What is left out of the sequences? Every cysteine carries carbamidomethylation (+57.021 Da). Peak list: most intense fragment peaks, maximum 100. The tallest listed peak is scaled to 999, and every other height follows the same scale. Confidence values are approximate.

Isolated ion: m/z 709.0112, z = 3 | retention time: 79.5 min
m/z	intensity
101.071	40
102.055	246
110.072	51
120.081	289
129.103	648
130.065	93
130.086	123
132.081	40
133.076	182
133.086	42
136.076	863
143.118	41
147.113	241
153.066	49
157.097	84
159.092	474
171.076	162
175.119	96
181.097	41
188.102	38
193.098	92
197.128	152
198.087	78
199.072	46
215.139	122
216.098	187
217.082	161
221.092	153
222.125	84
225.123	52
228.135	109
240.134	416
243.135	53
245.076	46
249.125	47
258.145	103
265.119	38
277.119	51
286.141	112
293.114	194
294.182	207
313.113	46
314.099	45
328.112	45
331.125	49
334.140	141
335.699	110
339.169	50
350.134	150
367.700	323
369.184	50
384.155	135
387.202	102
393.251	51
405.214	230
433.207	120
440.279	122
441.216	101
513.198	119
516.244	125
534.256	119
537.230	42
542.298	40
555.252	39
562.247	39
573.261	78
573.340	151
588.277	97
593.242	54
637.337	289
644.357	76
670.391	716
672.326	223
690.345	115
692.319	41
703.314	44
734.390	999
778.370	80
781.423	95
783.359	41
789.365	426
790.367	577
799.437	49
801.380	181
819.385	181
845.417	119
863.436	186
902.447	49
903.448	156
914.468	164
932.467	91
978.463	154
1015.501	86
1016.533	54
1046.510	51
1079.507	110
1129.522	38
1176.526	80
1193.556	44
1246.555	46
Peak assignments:
y1 +K 147.113
y2 +F 294.182
y3 +V 393.251
y3^2+ 197.128
y5 +PM(ox) 637.337
y6 +P 734.390
y6^2+ 367.700
y7 +E 863.436
y8 +D 978.463
y9 +T 1079.507
y10 +N 1193.556
b2 +EK 258.145
b3 +F 405.214
b4 +E 534.256
b6 +GV 690.345
b7 +E 819.385
b8 +L 932.467
b9 +N 1046.510
y1-H2O 129.103
y1-NH3 130.086
y5-CH4SO 573.340
y6-CH4SO 670.391
y6-CH4SO^2+ 335.699
y7-CH4SO 799.437
y7-H2O 845.417
y10-NH3 1176.526
y10-H2O^2+ 588.277
b2-H2O 240.134
b3-H2O 387.202
b4-H2O 516.244
b5-H2O 573.261
b6-H2O 672.326
b7-H2O 801.380
b8-H2O 914.468
a1 102.055
internal GV 157.097
internal NT-CO 188.102
internal NT-H2O 198.087
internal TD-H2O 199.072
internal EL-CO 215.139
internal NT 216.098
internal TD 217.082
internal EL-H2O 225.123
internal LN 228.135
internal EL 243.135
internal DE 245.076
internal FE-CO 249.125
internal FE 277.119
internal EGV 286.141
internal NTD-H2O 313.113
internal NTD 331.125
internal FEG 334.140
internal FEGV 433.207
internal PPM(ox)V 441.216
immonium F 120.081
Putative peptide: EKFEGVELNTDEPPM(ox)VFK, 99%
Modifications: oxidation on M15 | Molecular formula: C95H145N21O32S | Error: +1.5 ppm | Intensity explained: 63% | Cleavages seen: 14 of 17 | Source protein: Ubiquitin carboxyl-terminal hydrolase 14 (USP14, P54578) | Location: 13-30 | Protein's organism: Homo sapiens | Precursor neutral mass: 2124.012 Da | Order not fixed by the main ion series: E1-K2, G5-V6, P14-M15

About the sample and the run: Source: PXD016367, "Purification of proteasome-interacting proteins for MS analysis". Species: Homo sapiens. Conditions of this sample: strain: HCT116; material: cells; genotype: PSMD6-EGFP-3xFLAG knock-in (homozygous); treatment: formaldehyde cross-linking 0.2%; extract: anti-FLAG pull-down, FLAG peptide elution. The sample was digested using trypsin. Setup: Q Exactive, HCD.